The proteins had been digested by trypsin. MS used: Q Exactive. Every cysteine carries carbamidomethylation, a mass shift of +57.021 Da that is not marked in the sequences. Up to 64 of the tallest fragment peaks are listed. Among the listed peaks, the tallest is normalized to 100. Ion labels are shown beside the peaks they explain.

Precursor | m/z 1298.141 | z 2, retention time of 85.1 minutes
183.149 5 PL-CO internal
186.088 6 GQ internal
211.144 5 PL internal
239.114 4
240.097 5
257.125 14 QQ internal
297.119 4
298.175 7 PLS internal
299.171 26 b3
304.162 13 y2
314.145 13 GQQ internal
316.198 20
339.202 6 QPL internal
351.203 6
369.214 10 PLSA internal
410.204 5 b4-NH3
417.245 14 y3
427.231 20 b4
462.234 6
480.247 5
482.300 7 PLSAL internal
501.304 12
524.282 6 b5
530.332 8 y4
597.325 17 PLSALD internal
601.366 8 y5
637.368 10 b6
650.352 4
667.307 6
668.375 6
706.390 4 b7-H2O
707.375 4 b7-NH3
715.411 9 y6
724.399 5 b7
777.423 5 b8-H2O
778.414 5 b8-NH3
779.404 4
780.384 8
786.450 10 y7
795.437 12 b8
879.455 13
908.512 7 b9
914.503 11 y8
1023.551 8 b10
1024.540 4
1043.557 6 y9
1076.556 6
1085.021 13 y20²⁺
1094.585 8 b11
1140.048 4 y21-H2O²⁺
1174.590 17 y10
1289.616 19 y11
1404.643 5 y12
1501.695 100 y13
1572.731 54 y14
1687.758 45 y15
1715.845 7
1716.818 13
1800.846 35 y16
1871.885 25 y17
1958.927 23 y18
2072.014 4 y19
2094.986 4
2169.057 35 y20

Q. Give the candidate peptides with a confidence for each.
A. LGQQPLSALDAPDDMEQANALIER
Estimated probability: 99%

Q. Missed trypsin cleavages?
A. None.

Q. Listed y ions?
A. y2, y3, y4, y5, y6, y7, y8, y9, y10, y11, y12, y13, y14, y15, y16, y17, y18, y19 and y20.

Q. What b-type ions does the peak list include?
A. b3, b4, b5, b6, b7, b8, b9, b10 and b11.

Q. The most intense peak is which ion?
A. The ion observed at m/z 1501.695 is y13. It represents the last 13 residues (PDDMEQANALIER), charge 1+.